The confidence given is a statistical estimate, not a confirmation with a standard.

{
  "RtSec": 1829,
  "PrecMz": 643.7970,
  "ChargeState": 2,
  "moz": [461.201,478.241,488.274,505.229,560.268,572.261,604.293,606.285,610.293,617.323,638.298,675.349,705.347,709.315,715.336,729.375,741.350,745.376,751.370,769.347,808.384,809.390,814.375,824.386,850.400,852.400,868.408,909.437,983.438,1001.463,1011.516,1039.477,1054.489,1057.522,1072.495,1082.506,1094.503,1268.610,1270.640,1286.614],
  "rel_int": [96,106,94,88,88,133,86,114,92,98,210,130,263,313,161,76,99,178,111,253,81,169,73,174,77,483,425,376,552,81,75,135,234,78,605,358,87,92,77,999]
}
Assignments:
572.261,y(4)+
709.315,y(5)+ +H
808.384,y(6)+ +V
909.437,y(7)+ +T
1072.495,y(8)+ +Y
715.336,b(6)+
852.400,b(7)+ +H
983.438,b(8)+ +M
1082.506,b(9)+ +V
1054.489,y(8)-H2O+
461.201,b(4)-H2O+
560.268,b(5)-H2O+
505.229,int VHHM
Plausible peptides:
  DVYTVHHMVW [99%]
Precursor mass error: -9.3 ppm
Intensity explained: 45%
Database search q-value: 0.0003
Protein: Microtubule-associated serine/threonine-protein kinase 2 (MAST2, Q6P0Q8)
Position in protein: 1129-1138
Measured neutral mass: 1285.579 Da
Stretches of unproven order: D1-V2

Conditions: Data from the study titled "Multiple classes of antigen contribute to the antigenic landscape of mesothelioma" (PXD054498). The material is from Homo sapiens. Sample conditions: material: pleural effusion cells; clinical group: epithelioid malignant pleural mesothelioma; extract: HLA class I peptides (W6/32 immunoprecipitation). Measurement was carried out with no protease digestion. Measurements were performed with Bruker Daltonics timsTOF series as the instrument.